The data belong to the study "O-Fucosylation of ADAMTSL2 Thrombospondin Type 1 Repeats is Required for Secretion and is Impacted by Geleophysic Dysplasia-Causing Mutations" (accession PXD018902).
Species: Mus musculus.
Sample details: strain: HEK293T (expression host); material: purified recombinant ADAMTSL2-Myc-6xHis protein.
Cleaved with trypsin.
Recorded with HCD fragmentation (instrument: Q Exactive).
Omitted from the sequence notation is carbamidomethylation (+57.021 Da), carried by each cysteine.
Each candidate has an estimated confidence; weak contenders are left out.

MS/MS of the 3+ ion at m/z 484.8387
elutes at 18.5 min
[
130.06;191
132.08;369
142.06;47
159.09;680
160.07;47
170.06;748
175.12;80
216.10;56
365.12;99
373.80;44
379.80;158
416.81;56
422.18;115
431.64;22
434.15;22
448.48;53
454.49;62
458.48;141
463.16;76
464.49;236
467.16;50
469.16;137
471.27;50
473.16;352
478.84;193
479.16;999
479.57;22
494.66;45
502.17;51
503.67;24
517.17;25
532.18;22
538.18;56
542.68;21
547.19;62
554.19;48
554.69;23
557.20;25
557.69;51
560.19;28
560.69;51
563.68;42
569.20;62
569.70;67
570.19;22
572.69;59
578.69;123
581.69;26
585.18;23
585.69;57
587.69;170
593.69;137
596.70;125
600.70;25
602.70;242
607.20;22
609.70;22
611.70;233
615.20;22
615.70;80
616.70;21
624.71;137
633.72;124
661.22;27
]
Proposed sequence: unassigned
Precursor neutral mass: 1451.494 Da